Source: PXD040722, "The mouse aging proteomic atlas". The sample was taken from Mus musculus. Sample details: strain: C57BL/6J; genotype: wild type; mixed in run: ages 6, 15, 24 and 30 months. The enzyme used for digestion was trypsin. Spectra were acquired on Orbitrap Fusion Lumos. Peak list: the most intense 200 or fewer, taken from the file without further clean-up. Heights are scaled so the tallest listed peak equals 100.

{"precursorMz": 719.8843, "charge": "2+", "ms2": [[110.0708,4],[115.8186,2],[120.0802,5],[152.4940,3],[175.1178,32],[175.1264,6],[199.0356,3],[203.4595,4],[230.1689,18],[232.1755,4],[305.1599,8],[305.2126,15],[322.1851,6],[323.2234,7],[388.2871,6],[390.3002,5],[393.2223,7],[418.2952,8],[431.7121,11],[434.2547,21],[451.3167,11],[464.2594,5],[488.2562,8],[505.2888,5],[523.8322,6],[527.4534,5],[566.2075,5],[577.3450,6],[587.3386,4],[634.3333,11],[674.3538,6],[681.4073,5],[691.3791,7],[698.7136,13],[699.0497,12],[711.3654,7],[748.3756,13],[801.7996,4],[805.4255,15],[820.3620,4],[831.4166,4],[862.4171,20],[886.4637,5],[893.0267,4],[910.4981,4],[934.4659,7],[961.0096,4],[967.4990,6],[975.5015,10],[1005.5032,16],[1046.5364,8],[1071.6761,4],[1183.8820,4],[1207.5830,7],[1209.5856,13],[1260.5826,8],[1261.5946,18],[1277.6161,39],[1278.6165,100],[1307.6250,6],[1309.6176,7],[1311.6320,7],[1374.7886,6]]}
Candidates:
- [+304.2071]-EAENNLAAFR, probability 99%
Modifications: a TMTpro tag on the N-terminus; Molecular formula: C56[13C]7H100N16[15N]2O20; Calculated monoisotopic mass: 1437.7537 Da; Share of listed intensity explained: 36%; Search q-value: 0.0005; Protein: Desmin (Des, P31001); Position in protein: 202-211; Taxon: Mus musculus; Precursor neutral mass: 1437.754 Da; Specificity: one end was not made by the enzyme; Order not fixed by the main ion series: none
Peak assignments:
120.0802  F immonium
175.1178  y1
305.1599  y2-NH3
305.2126  tag ion
322.1851  y2
393.2223  y3
434.2547  b1
464.2594  y4
505.2888  b2
577.3450  y5
634.3333  b3
674.3538  y6-NH3
691.3791  y6
711.3654  p-NH3(2+)
748.3756  b4
805.4255  y7
862.4171  b5
934.4659  y8
975.5015  b6
1005.5032  y9
1046.5364  b7